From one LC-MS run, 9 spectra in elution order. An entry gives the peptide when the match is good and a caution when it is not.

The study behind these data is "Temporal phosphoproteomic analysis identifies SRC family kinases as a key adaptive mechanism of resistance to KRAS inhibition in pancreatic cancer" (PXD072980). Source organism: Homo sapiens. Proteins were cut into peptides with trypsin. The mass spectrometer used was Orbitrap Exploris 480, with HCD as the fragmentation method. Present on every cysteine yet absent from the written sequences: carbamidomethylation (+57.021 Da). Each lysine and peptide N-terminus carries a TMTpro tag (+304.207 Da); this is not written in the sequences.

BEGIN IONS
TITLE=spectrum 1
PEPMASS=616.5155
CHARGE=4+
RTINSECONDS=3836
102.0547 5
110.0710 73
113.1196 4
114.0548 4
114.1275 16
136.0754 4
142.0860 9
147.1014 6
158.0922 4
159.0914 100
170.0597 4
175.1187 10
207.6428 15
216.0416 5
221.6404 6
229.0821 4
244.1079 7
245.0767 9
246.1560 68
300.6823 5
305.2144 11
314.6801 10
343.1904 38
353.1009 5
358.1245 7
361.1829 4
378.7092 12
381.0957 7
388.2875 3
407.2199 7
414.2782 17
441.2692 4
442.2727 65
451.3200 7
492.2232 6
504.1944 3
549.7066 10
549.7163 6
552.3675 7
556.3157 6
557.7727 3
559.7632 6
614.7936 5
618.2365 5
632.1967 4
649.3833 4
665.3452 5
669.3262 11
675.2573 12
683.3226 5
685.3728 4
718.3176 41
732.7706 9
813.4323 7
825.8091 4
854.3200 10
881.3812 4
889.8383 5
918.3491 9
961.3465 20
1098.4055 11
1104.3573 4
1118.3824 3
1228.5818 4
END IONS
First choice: HWGAGWDGGHHY[Phospho]PEMDAR, near certain
Modified residues: phosphorylation on Y12; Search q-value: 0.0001; Source protein: Cdc42 effector protein 1 (CDC42EP1, Q00587)
Labelled peaks: 102.05 is Imm-E, 110.07 is Imm-H, 136.08 is Imm-Y, 158.09 is y1-17, 159.09 is Imm-W, 175.12 is y1, 216.04 is Imm-Y(ph), 221.64 is b1(2+), 244.11 is internal WG, 246.16 is y2, 305.21 is whole tag, 314.68 is b2(2+), 343.19 is b3(2+), 353.10 is internal HY[Phospho]-28, 361.18 is y3, 378.71 is b4(2+), 381.10 is internal HY[Phospho], 407.22 is b5(2+), 414.28 is a1, 442.27 is b1, 492.22 is y4, 549.71 is y8(2+), 557.77 is b7(2+), 614.79 is b9(2+), 618.24 is y9(2+), 675.26 is y11(2+), 683.32 is b10(2+), 685.37 is b3, 718.32 is y6, 732.77 is y12(2+), 813.43 is b5, 825.81 is y13(2+), 854.32 is y14(2+), 889.84 is y15(2+), 918.35 is y16(2+), 961.35 is y7, 1098.41 is y8, 1228.58 is b9

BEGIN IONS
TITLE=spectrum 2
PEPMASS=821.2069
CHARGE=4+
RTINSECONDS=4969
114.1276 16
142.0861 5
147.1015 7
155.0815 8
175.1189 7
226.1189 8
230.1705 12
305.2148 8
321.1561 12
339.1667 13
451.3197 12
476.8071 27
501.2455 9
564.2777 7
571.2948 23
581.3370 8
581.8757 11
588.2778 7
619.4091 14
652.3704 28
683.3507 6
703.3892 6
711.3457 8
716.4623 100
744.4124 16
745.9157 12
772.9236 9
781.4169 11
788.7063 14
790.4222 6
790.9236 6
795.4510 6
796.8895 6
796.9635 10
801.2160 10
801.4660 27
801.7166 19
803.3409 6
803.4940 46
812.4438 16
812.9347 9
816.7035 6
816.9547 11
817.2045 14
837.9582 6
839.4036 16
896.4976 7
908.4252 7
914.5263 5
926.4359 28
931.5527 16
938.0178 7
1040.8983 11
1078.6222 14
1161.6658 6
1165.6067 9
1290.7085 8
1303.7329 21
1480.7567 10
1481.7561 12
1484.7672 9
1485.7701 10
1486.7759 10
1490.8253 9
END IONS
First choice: SKQPLY[Phospho]SSIVTVEASKPNGQR, near certain
Modified residues: phosphorylation on Y6; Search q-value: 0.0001; Source protein: Protocadherin-7 (PCDH7, O60245)
Labelled peaks: 175.12 is y1, 305.21 is whole tag, 476.81 is b3(2+), 571.29 is y5, 581.34 is y8(2+), 581.88 is b5(2+), 703.39 is b6(2+), 745.92 is y11(2+), 781.42 is b8-18(2+), 790.42 is b8(2+), 790.92 is b8(2+) isotope, 795.45 is y12(2+), 816.70 is precursor-18(4+), 816.95 is precursor-17(4+), 817.20 is precursor-17(4+) isotope, 837.96 is b9-18(2+), 896.50 is b10(2+), 938.02 is b11-18(2+), 1161.67 is y8, 1165.61 is y18(2+), 1290.71 is y9, 1490.83 is y11

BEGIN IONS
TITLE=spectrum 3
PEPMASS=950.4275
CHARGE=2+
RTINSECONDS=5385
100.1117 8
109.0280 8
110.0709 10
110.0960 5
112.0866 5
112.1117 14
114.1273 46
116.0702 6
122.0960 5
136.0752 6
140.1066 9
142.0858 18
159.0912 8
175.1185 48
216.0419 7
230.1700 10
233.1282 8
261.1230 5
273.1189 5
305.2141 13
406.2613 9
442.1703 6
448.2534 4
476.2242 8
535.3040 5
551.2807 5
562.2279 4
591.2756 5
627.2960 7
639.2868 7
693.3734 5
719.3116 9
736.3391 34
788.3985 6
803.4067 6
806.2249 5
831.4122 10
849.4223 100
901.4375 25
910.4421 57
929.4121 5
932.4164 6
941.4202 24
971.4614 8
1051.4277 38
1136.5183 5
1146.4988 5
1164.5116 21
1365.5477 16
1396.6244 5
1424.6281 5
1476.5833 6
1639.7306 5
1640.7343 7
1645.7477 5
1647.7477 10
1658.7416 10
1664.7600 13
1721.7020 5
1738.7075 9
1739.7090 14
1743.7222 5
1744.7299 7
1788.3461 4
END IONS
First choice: TEGTY[Phospho]DLPYWDR, near certain
Modified residues: phosphorylation on Y5; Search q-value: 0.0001; Source protein: Discoidin, CUB and LCCL domain-containing protein 2 (DCBLD2, Q96PD2)
Labelled peaks: 112.09 is Imm-R-17, 136.08 is Imm-Y, 159.09 is Imm-W, 175.12 is y1, 216.04 is Imm-Y(ph), 233.13 is internal PY-28, 261.12 is internal PY, 273.12 is y2-17, 305.21 is whole tag, 406.26 is b1, 476.22 is y3, 535.30 is b2, 562.23 is internal PYWD, 639.29 is y4, 693.37 is b4, 719.31 is y5-17, 736.34 is y5, 831.41 is y6-18, 849.42 is y6, 901.44 is precursor-98(2+), 941.42 is precursor-18(2+), 1051.43 is b6, 1136.52 is a7, 1146.50 is b7-18, 1164.51 is b7, 1365.55 is y10, 1396.62 is a9, 1424.63 is b9, 1476.58 is y11-18

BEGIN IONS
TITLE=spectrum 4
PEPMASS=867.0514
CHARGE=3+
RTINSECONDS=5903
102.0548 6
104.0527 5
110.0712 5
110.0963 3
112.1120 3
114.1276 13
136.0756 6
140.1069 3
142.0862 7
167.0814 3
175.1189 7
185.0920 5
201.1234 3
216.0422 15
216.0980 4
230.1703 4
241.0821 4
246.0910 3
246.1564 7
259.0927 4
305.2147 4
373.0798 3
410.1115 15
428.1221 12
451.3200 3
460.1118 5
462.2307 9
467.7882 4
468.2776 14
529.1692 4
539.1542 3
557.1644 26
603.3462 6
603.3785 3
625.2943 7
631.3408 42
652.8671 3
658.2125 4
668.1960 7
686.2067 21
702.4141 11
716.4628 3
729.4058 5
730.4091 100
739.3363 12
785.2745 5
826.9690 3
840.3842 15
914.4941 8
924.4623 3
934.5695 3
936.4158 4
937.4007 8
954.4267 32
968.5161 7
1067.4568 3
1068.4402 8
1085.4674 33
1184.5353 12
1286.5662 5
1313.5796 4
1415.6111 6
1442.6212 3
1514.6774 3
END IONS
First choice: YYVPSY[Phospho]EEVMNTNYSEAR, near certain
Modified residues: phosphorylation on Y6; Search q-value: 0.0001; Source protein: Transmembrane protein 51 (TMEM51, Q9NW97)
Labelled peaks: 102.05 is Imm-E, 104.05 is Imm-M, 136.08 is Imm-Y, 167.08 is internal PS-18, 175.12 is y1, 185.09 is internal PS, 216.04 is Imm-Y(ph), 216.10 is internal NT, 241.08 is internal EE-18, 246.09 is internal MN, 246.16 is y2, 259.09 is internal EE, 305.21 is whole tag, 373.08 is internal Y[Phospho]E, 410.11 is internal PSY[Phospho]-18, 428.12 is internal PSY[Phospho], 460.11 is internal SY[Phospho]E, 462.23 is y4, 468.28 is b1, 557.16 is internal PSY[Phospho]E, 603.35 is a2, 625.29 is y5, 631.34 is b2, 686.21 is internal PSY[Phospho]EE, 702.41 is a3, 730.41 is b3, 739.34 is y6, 785.27 is internal PSY[Phospho]EEV, 840.38 is y7, 914.49 is b5, 936.42 is y8-18, 937.40 is y8-17, 954.43 is y8, 1067.46 is y9-18, 1068.44 is y9-17, 1085.47 is y9, 1184.54 is y10, 1286.57 is b7, 1313.58 is y11, 1415.61 is b8, 1442.62 is y12, 1514.68 is b9

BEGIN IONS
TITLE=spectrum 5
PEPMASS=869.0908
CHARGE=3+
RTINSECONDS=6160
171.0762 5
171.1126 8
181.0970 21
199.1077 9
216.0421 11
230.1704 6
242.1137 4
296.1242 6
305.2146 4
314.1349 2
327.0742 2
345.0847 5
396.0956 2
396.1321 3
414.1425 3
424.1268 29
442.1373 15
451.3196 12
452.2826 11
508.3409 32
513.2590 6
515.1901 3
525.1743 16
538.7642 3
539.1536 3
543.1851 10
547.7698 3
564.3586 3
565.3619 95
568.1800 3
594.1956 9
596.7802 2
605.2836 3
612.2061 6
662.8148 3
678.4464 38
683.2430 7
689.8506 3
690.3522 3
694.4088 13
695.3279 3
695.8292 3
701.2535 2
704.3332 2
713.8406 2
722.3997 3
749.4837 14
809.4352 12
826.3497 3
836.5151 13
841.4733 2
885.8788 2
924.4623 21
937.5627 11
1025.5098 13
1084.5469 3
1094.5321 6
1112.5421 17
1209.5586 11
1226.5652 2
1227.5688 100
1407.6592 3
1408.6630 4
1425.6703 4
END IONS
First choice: FLEDDTSDPTY[Phospho]TSALGGK, very likely / FLEDDTSDPT[Phospho]YTSALGGK, long shot
Positional isomers that this scan does not fully resolve.
Modified residues: phosphorylation on Y11; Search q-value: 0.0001; Source protein: Ephrin type-B receptor 2 (EPHB2, P29323)
Labelled peaks (first sequence): 171.11 is internal LG, 181.10 is internal PT-18, 199.11 is internal PT, 216.04 is Imm-Y(ph), 296.12 is internal DPT-18, 305.21 is whole tag, 314.13 is internal DPT, 327.07 is internal TY[Phospho]-18, 345.08 is internal TY[Phospho], 424.13 is internal PTY[Phospho]-18, 442.14 is internal PTY[Phospho], 451.32 is y1, 452.28 is b1, 508.34 is y2, 543.19 is internal PTY[Phospho]T, 565.36 is b2, 678.45 is y4, 689.85 is y10(2+), 690.35 is y10(2+) isotope, 694.41 is b3, 701.25 is internal PTY[Phospho]TSA, 749.48 is y5, 809.44 is b4, 836.52 is y6, 924.46 is b5, 937.56 is y7, 1025.51 is b6, 1084.55 is a7, 1094.53 is b7-18, 1112.54 is b7, 1209.56 is b8-18, 1227.57 is b8, 1407.66 is b10-18, 1408.66 is b10-18 isotope, 1425.67 is b10

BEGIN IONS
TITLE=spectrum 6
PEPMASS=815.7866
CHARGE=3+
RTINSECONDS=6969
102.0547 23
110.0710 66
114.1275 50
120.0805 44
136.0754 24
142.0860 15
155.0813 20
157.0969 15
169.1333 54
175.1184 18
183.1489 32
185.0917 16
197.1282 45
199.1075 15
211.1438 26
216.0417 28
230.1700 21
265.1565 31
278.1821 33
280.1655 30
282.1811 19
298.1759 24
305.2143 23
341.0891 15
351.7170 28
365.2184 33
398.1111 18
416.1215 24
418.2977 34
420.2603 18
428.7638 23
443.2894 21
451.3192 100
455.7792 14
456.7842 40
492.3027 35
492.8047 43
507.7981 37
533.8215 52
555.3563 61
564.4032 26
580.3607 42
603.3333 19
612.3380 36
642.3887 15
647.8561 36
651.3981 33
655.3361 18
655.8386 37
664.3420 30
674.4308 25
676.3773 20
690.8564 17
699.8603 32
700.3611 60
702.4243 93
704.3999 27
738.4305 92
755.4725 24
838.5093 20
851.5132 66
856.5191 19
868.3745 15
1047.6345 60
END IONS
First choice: IHFPLATY[Phospho]APVISAEK, likely / IHFPLAT[Phospho]YAPVISAEK, long shot
Positional isomers that this scan does not fully resolve.
Labelled peaks (first sequence): 102.05 is Imm-E, 110.07 is Imm-H, 120.08 is Imm-F, 136.08 is Imm-Y, 169.13 is internal PV-28, 183.15 is internal PL-28, 197.13 is internal PV, 211.14 is internal PL, 216.04 is Imm-Y(ph), 278.18 is b2(2+), 282.18 is internal PLA, 305.21 is whole tag, 351.72 is b3(2+), 398.11 is internal ATY[Phospho]-18, 416.12 is internal ATY[Phospho], 418.30 is b1, 451.32 is y1, 456.78 is b5(2+), 492.30 is b6(2+), 533.82 is b7-18(2+), 555.36 is b2, 580.36 is y2, 651.40 is y3, 655.34 is b8-18(2+), 664.34 is b8(2+), 674.43 is a3, 690.86 is b9-18(2+), 699.86 is b9(2+), 702.42 is b3, 738.43 is y4, 851.51 is y5, 1047.63 is y7

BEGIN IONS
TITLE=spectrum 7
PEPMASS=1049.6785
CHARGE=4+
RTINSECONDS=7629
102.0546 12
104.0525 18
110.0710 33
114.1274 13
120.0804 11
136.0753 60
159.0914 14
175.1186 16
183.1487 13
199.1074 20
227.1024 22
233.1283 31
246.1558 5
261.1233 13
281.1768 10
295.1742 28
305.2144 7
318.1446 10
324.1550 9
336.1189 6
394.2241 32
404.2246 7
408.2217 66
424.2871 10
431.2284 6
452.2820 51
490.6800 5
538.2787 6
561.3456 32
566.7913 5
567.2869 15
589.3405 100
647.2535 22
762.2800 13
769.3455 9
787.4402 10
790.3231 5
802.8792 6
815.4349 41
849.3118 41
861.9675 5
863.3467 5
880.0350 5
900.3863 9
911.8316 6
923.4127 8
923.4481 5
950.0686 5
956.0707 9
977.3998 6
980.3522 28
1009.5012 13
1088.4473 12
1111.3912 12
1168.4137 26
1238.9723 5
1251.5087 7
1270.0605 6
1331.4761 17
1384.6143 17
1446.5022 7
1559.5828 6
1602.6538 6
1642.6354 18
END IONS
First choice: FHPEPYGLEDDQRS[Phospho]MGYDDLDYGMMSDY[Phospho]GTAR, likely / FHPEPYGLEDDQRSMGY[Phospho]DDLDYGMMSDY[Phospho]GTAR, long shot
Positional isomers that this scan does not fully resolve.
Source protein: Catenin delta-1 (CTNND1, O60716)
Labelled peaks (first sequence): 102.05 is Imm-E, 104.05 is Imm-M, 110.07 is Imm-H, 120.08 is Imm-F, 136.08 is Imm-Y, 175.12 is y1, 199.11 is internal PE-28, 227.10 is internal PE, 233.13 is internal PY-28, 246.16 is y2, 261.12 is internal PY, 295.17 is b2(2+), 305.21 is whole tag, 318.14 is internal PYG, 324.16 is internal PEP, 336.12 is internal GYD, 404.22 is y4, 408.22 is b4(2+), 424.29 is a1, 431.23 is internal PYGL, 452.28 is b1, 490.68 is y8(2+), 538.28 is b6(2+), 561.35 is a2, 566.79 is b7(2+), 589.34 is b2, 647.25 is y5, 762.28 is y6, 787.44 is a4, 802.88 is b11(2+), 815.43 is b4, 849.31 is y7, 980.35 is y8, 1111.39 is y9, 1168.41 is y10, 1270.06 is b19-98(2+), 1331.48 is y11, 1446.50 is y12, 1559.58 is y13

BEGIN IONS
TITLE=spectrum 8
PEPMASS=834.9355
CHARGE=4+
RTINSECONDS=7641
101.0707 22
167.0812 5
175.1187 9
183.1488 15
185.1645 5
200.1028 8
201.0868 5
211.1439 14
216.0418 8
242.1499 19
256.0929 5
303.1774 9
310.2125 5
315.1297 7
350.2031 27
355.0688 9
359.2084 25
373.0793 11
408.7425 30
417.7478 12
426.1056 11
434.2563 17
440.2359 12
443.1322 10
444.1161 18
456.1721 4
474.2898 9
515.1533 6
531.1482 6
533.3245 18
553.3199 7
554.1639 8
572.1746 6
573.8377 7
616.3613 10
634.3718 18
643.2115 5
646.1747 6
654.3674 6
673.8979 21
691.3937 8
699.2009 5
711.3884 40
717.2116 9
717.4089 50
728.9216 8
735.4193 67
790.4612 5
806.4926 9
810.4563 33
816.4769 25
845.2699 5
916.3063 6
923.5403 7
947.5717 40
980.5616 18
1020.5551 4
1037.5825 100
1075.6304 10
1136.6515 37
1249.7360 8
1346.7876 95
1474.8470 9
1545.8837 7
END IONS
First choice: EVTTVLQADSAEY[Phospho]AQPLVGGIVGTLHQR, very likely / EVTTVLQADS[Phospho]AEYAQPLVGGIVGTLHQR, long shot
Positional isomers that this scan does not fully resolve.
Modified residues: phosphorylation on Y13; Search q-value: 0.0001; Source protein: Discoidin, CUB and LCCL domain-containing protein 2 (DCBLD2, Q96PD2)
Labelled peaks (first sequence): 101.07 is Imm-Q, 175.12 is y1, 183.15 is internal PL-28, 200.10 is internal QA, 201.09 is internal AE, 211.14 is internal PL, 216.04 is Imm-Y(ph), 242.15 is internal LQ, 303.18 is y2, 310.21 is internal PLV, 315.13 is internal QAD, 355.07 is internal EY[Phospho]-18, 373.08 is internal EY[Phospho], 426.11 is internal AEY[Phospho]-18, 434.26 is b1, 440.24 is y3, 443.13 is internal Y[Phospho]AQ, 444.12 is internal AEY[Phospho], 515.15 is internal AEY[Phospho]A, 531.15 is internal SAEY[Phospho], 533.32 is b2, 553.32 is y4, 572.17 is internal EY[Phospho]AQ, 616.36 is b3-18, 634.37 is b3, 654.37 is y5, 673.90 is y13(2+), 711.39 is y6, 717.41 is b4-18, 728.92 is y14-18(2+), 735.42 is b4, 810.46 is y7, 816.48 is b5-18, 923.54 is y8, 947.57 is b6, 980.56 is y9, 1020.56 is y10-17, 1037.58 is y10, 1075.63 is b7, 1136.65 is y11, 1249.74 is y12, 1346.79 is y13, 1474.85 is y14, 1545.88 is y15

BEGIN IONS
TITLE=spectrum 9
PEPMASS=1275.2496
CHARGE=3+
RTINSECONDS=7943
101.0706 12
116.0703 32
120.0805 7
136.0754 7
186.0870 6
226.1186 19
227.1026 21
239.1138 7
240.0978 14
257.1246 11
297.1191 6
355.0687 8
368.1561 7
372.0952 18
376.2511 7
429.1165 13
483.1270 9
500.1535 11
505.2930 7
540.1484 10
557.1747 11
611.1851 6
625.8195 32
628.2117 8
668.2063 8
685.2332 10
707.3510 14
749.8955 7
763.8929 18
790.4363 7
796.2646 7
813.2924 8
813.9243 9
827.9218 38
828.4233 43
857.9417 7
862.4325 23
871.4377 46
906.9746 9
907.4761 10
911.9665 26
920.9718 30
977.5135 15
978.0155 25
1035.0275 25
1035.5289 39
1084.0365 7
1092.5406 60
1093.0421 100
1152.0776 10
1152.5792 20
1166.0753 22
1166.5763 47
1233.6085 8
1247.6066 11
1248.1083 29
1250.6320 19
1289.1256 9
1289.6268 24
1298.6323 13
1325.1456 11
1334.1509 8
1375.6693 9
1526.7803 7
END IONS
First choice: AEERPTFDYLQSVLDDFYTATEGQY[Phospho]QQQP, very likely / AEERPTFDYLQSVLDDFY[Phospho]TATEGQYQQQP, long shot
Positional isomers that this scan does not fully resolve.
Modified residues: phosphorylation on Y25; Source protein: Tyrosine-protein kinase Lyn (LYN, P07948)
Labelled peaks (first sequence): 101.07 is Imm-Q, 116.07 is y1, 120.08 is Imm-F, 136.08 is Imm-Y, 186.09 is internal GQ, 226.12 is y2-18, 227.10 is y2-17, 257.12 is internal QQ, 372.10 is internal QY[Phospho], 376.25 is b1, 429.12 is internal GQY[Phospho], 500.15 is internal QY[Phospho]Q, 505.29 is b2, 557.17 is internal GQY[Phospho]Q, 625.82 is b8(2+), 628.21 is internal QY[Phospho]QQ, 707.35 is b9(2+), 763.89 is b10(2+), 790.44 is b4, 827.92 is b11(2+), 828.42 is b11(2+) isotope, 862.43 is b12-18(2+), 871.44 is b12(2+), 911.97 is b13-18(2+), 920.97 is b13(2+), 977.51 is b14(2+), 978.02 is b14(2+) isotope, 1035.03 is b15(2+), 1035.53 is b15(2+) isotope, 1084.04 is b16-17(2+), 1092.54 is b16(2+), 1093.04 is b16(2+) isotope, 1166.08 is b17(2+), 1166.58 is b17(2+) isotope, 1233.61 is b8-17, 1247.61 is b18(2+), 1248.11 is b18(2+) isotope, 1250.63 is b8, 1289.13 is b19-18(2+), 1289.63 is b19-17(2+), 1325.15 is b20-17(2+), 1375.67 is b21-17(2+), 1526.78 is b10